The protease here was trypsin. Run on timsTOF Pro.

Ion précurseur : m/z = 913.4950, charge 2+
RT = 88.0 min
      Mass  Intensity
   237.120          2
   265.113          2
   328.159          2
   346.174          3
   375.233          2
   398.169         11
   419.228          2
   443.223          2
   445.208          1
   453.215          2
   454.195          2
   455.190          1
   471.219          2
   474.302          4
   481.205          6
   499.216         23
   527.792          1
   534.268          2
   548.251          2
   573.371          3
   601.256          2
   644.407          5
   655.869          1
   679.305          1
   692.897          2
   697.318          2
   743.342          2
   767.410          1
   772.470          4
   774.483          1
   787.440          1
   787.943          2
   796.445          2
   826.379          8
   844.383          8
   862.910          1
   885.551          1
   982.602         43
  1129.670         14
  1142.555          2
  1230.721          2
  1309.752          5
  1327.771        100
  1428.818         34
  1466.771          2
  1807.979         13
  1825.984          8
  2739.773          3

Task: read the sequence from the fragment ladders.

The precursor at m/z 913.4950, charge 2+, has a neutral mass of 1824.975 Da.

The y-ion series, read from the C-terminus, with a start of 19.018 (water plus a proton):
y? 375.233: +356.215 = a gap that this step does not resolve
y? 474.302: +99.069 = V
y? 573.371: +99.069 = V
y? 644.407: +71.036 = A
y? 772.470: +128.063 = Q
y? 885.551: +113.081 = L/I
y? 982.602: +97.051 = P
y? 1129.670: +147.068 = F
y? 1230.721: +101.051 = T
y? 1327.771: +97.050 = P
y? 1428.818: +101.047 = T
From the final y ion to the whole peptide (MH+): 397.16 = a gap that this step does not resolve

Stepping through the b ions from the N-terminus, beginning from a proton (1.007):
b? 398.169: +397.162 = a gap that this step does not resolve
b? 499.216: +101.047 = T
b? 697.318: +198.102 = tentatively P + T, order unknown
b? 844.383: +147.065 = F

Result: <gap 397.162>TPTFPLQAVV<gap 356.215>, incomplete where a mass is shown. Mass does not tell L from I, so L stands for either.

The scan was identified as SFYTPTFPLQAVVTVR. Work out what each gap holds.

- SFY: calculated 397.164, observed 397.162
- TVR: calculated 356.217, observed 356.215
Peptide mass: 1824.977 Da (calculated).

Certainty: 99%
Peak labels: y_12 1327.771; y_9 982.602; y_13 1428.818; b_4 499.216; y_10 1129.670; b_3 398.169; prec 1825.984; b_7 844.383; b_7-H2O 826.379; b_4-H2O 481.205; y_12-H2O 1309.752; y_6 644.407; y_4 474.302; y_7 772.470; internal PTF 346.174; y_5 573.371; y_11 1230.721; y_14^2+ 796.445; y_14-H2O^2+ iso1 787.943; b_6 697.318; a_4 471.219; y_3 375.233; y_8 885.551; y_14-H2O^2+ 787.440; b_6-H2O 679.305; y_12-NH3^2+ 655.869